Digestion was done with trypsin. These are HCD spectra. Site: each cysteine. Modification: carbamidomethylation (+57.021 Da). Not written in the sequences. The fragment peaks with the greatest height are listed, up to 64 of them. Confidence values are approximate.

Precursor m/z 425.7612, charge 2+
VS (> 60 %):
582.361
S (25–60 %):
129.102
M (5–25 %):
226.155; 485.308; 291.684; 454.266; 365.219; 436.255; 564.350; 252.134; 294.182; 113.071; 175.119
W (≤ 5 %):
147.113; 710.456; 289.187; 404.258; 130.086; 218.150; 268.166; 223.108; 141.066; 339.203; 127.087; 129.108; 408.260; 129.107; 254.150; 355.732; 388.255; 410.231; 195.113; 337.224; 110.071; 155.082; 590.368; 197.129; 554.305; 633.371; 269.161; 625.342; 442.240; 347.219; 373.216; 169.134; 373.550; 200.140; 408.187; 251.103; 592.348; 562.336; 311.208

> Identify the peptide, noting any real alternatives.
- [+43.0058]-PKPPVAAK, confident

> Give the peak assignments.
582.361 = y(6) | 129.102 = y(1)-H2O | 226.155 = internal KP | 485.308 = y(5) | 291.684 = y(6) 2+ | 365.219 = internal PPVA | 436.255 = internal PPVAA | 252.134 = b(2)-NH3 | 294.182 = internal PPV | 113.071 = a(1) | 147.113 = y(1) | 710.456 = y(7) | 289.187 = y(3) | 130.086 = y(1)-NH3 | 218.150 = y(2) | 268.166 = internal PVA | 141.066 = b(1) | 339.203 = internal PVAA | 355.732 = y(7) 2+ | 388.255 = y(4) | 195.113 = internal PP | 197.129 = internal PV | 633.371 = b(6) | 269.161 = b(2) | 347.219 = y(7)-NH3 2+ | 169.134 = internal PV-CO | 200.140 = y(2)-H2O | 562.336 = b(5)

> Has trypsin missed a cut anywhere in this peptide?
Zero missed sites.